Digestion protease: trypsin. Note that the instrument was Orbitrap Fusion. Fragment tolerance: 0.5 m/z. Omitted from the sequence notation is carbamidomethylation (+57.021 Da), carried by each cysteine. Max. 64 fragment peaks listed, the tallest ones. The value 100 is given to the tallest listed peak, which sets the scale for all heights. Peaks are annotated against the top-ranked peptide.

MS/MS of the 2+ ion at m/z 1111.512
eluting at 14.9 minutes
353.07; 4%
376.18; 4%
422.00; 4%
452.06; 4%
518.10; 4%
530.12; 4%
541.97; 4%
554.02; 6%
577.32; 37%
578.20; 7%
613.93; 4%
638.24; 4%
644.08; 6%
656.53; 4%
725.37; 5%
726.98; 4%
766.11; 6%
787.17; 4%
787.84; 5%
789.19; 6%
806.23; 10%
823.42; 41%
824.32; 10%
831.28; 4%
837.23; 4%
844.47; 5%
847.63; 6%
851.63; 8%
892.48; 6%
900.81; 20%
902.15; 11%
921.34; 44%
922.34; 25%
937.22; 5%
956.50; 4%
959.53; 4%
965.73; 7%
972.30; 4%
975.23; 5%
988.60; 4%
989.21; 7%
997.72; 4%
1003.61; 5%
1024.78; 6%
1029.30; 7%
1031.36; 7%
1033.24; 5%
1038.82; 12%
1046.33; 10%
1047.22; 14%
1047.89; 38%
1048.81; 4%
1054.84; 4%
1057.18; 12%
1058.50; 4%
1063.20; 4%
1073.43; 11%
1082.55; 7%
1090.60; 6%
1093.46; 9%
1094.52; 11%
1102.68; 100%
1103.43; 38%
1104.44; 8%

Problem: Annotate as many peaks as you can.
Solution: b3 422.00, y5 577.32, y5 iso1 578.20, b6 806.23, b13^2+ 823.42, y15^2+ 900.81, b7 921.34, b7 iso1 922.34, y9 1031.36, prec-18^2+ 1102.68, prec-17^2+ 1103.43

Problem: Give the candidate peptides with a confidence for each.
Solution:
1) YEELRDDNRLEPDGCNVK | 0.98

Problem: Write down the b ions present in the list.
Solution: b3, b6, b7 and b13.

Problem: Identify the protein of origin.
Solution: Large ribosomal subunit protein uL16 (RpL10, O61231, Drosophila melanogaster), residues 181 to 198.

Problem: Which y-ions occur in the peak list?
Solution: y5, y9 and y15.

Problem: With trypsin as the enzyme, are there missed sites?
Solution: Count: 2. Location: after R5 and R9.